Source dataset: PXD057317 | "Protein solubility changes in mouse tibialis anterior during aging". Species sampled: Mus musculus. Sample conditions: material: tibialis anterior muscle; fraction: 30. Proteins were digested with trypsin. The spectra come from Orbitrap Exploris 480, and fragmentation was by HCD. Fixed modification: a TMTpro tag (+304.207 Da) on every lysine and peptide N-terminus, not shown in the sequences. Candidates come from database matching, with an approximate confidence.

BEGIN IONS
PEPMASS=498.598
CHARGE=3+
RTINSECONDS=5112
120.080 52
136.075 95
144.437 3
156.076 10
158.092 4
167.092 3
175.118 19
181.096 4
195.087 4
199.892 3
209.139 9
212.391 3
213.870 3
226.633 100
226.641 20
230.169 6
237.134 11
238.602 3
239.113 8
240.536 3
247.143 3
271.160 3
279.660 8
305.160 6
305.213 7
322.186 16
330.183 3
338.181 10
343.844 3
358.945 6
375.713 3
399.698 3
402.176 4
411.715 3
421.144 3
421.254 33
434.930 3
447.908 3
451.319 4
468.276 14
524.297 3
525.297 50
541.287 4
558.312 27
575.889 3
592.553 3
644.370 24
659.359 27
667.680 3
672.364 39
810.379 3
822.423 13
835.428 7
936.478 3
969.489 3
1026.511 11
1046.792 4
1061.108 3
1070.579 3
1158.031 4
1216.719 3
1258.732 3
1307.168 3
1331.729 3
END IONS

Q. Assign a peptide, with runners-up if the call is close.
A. YGFYTHVFR
Confidence: high, 99%

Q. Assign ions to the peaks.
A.
120.080	immonium F
136.075	immonium Y
158.092	y1-NH3
175.118	y1
209.139	int. HV-CO
237.134	int. HV
239.113	int. TH
247.143	int. VF
279.660	y4²⁺
305.160	y2-NH3
305.213	cleaved tag
322.186	y2
330.183	y5²⁺
338.181	int. THV
402.176	int. YTH
411.715	y6²⁺
421.254	y3
468.276	b1
525.297	b2
541.287	y4-NH3
558.312	y4
644.370	a3
659.359	y5
672.364	b3
822.423	y6
835.428	b4
936.478	b5
969.489	y7
1026.511	y8

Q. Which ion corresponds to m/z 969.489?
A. m/z 969.489: y7, the last 7 residues (FYTHVFR), charge 1+.

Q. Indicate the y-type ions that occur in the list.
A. y1, y2, y3, y4, y5, y6, y7 and y8.